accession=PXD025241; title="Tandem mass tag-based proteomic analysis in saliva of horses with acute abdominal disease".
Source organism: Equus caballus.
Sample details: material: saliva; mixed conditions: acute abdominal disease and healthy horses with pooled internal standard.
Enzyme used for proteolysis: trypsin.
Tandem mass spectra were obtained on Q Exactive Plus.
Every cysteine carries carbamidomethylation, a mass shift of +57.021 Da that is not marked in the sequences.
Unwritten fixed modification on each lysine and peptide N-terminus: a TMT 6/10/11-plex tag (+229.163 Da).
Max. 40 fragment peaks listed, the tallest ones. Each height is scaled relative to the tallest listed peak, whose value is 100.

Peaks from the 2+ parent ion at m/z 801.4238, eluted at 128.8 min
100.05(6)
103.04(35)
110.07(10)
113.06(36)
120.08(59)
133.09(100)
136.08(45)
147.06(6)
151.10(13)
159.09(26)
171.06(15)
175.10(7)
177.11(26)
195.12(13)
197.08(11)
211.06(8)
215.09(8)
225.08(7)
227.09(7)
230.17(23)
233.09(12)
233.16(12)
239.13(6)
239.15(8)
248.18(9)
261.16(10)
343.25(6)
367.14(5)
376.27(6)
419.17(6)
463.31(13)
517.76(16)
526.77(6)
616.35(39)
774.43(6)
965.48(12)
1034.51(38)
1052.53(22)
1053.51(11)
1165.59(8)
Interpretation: ISGEWYSIFLAS (55%)
Neutral mass: 1600.833 Da
Matched peaks:
120.08 → imm(F)
136.08 → imm(Y)
159.09 → imm(W)
230.17 → whole tag
343.25 → b1
616.35 → b4
965.48 → b6
1034.51 → b7-18
1052.53 → b7
1165.59 → b8